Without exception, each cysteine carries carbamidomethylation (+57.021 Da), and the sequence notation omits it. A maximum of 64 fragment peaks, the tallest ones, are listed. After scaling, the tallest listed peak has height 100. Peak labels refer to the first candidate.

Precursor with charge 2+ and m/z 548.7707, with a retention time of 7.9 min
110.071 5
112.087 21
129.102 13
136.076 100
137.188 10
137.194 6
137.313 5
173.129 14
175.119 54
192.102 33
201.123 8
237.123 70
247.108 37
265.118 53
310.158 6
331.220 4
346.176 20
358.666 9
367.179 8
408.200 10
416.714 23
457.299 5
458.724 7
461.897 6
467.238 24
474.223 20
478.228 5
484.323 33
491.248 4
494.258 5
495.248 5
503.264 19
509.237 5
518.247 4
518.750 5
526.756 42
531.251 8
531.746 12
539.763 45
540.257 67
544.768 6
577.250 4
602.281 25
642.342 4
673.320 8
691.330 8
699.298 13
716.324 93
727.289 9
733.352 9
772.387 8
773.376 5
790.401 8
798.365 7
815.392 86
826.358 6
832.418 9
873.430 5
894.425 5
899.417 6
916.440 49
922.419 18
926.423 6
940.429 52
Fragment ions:
mz,ion
175.119,y1
331.220,y2
491.248,y3
310.158,y4 2+
733.352,y5
367.179,y5 2+
832.418,y6
416.714,y6 2+
467.238,y7 2+
265.118,b2
478.228,b4
922.419,b7
474.223,y3-NH3
602.281,y4-NH3
716.324,y5-NH3
358.666,y5-NH3 2+
815.392,y6-NH3
408.200,y6-NH3 2+
916.440,y7-NH3
458.724,y7-NH3 2+
247.108,b2-H2O
346.176,b3-H2O
237.123,a2
894.425,a7
539.763,p-H2O 2+
540.257,p-NH3 2+
173.129,int(TV-CO)
201.123,int(TV)
112.087,immonium R-NH3
136.076,immonium Y
Putative peptide: YTVNQCRR - almost certain
Elemental formula: C44H73N17O14S | Error: +2.3 ppm | Intensity explained: 71% | Cleavages seen: 7 of 7 | Protein: Ceruloplasmin (CP, P00450) | Protein positions: 713-720 | Taxon: Homo sapiens | Observed mass: 1095.527 Da

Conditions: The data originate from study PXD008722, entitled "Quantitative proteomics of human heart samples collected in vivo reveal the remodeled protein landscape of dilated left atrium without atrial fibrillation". The sample analysed here came from Homo sapiens. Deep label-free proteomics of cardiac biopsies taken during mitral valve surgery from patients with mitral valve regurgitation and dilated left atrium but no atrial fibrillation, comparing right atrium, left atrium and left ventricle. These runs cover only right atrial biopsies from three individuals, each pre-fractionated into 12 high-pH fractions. Recorded for this sample: material: right atrium biopsy; clinical group: mitral valve regurgitation; fraction: 6. The sample was digested using trypsin. MS/MS on Q Exactive, fragmentation by HCD.